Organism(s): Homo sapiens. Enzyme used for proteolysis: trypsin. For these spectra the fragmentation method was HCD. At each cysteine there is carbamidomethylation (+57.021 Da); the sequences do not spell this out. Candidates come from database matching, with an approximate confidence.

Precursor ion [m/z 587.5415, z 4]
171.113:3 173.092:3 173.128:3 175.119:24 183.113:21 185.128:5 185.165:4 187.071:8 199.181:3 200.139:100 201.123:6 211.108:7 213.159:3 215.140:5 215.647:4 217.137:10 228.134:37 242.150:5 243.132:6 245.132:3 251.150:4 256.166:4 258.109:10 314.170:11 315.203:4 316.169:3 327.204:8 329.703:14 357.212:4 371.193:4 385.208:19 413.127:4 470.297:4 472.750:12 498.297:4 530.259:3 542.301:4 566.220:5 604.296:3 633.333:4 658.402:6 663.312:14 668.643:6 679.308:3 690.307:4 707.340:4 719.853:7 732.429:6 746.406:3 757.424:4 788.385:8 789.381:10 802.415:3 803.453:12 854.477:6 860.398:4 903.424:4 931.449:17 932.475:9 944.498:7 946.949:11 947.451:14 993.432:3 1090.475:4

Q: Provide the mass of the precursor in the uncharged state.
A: 2346.137 Da, which is the difference m/z − 1.00728 multiplied by 4.

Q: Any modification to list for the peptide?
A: No, none to report.

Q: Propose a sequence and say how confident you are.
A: NIVQSTEHLHEDNGDVEVRR
Est. probability: 0.99
Runners-up: n/a

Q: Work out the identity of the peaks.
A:
  175.119 y1
  185.165 internal-IV-CO
  200.139 a2
  211.108 b2-NH3
  213.159 internal-IV
  215.647 y3++
  228.134 b2
  251.150 internal-HL
  327.204 b3
  329.703 y5++
  472.750 y8++
  530.259 y9++
  542.301 b5
  658.402 y5
  663.312 y11++
  707.340 y18+++
  719.853 y12++
  788.385 y13++
  903.424 y15++
  944.498 y8
  946.949 y16++
  947.451 y16++ isotope

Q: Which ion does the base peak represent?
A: m/z 200.139, ion a2, the first 2 residues (NI), charge 1+, minus CO.

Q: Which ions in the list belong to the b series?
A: b2, b3 and b5.

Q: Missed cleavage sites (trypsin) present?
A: Yes; the enzyme missed 1, after R19.

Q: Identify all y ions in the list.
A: y1, y3, y5, y8, y9, y11, y12, y13, y15, y16 and y18.